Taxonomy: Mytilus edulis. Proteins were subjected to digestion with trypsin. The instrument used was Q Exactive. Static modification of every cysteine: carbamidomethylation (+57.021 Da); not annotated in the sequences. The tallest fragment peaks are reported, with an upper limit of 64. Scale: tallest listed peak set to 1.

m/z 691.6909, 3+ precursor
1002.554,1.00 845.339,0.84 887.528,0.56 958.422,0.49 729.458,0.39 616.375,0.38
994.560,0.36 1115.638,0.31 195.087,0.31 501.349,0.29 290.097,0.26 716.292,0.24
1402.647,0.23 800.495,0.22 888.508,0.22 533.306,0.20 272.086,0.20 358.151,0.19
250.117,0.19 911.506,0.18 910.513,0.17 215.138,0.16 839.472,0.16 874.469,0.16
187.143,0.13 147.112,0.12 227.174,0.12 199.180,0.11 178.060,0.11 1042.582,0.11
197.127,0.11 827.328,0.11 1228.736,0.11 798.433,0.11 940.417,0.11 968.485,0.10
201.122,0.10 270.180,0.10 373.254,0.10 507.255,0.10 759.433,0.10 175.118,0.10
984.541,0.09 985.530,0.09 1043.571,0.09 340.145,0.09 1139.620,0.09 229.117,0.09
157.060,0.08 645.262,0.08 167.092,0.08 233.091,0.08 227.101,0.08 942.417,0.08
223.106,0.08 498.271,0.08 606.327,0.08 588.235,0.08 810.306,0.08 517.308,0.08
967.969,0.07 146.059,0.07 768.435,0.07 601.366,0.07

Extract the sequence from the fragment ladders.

The neutral mass calculated from the precursor m/z 691.6909 and charge 3+ is 2072.051 Da.

y series | from C-terminus | start H2O + H+ (19.018):
y1 147.112: +128.094 = K
y? 501.349: +354.237 = a gap, left open
y? 616.375: +115.026 = D
y? 729.458: +113.083 = L/I
y? 800.495: +71.037 = A
y? 887.528: +87.033 = S
y? 1002.554: +115.026 = D
y? 1115.638: +113.084 = L/I
Step from the final y ion to the whole peptide (MH+): 957.42 = a gap, left open

For the b series, read from the N-terminus and start from a proton (1.007):
b2 195.087: +194.080 = a gap, perhaps G + H
b3 358.151: +163.064 = Y
b5 588.235: +230.084 = a gap, perhaps E + T
b6 645.262: +57.027 = G
b7 716.292: +71.030 = A
b8 845.339: +129.047 = E
b9 958.422: +113.083 = L/I

Partial sequence: <194.080>Y<230.084>GAELLDSALD<354.237>K. Any L could be I.

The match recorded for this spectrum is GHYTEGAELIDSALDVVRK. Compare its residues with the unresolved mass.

The gap of 194.080 is GH, calculated 194.080.
The gap of 230.084 is TE, calculated 230.090.
The gap of 354.237 is VVR, calculated 354.238.
Whole peptide: calculated 2072.054 Da, measured 2072.051.

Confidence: 99%
Ions assigned:
147.112 → y1
167.092 → a2
195.087 → b2
199.180 → internal LI-CO
201.122 → internal ID-CO
227.174 → internal LI
229.117 → internal ID
358.151 → b3
501.349 → y4
588.235 → b5
616.375 → y5
645.262 → b6
716.292 → b7
729.458 → y6
800.495 → y7
827.328 → b8-H2O
845.339 → b8
887.528 → y8
940.417 → b9-H2O
958.422 → b9
984.541 → y9-H2O
985.530 → y9-NH3
1002.554 → y9
1115.638 → y10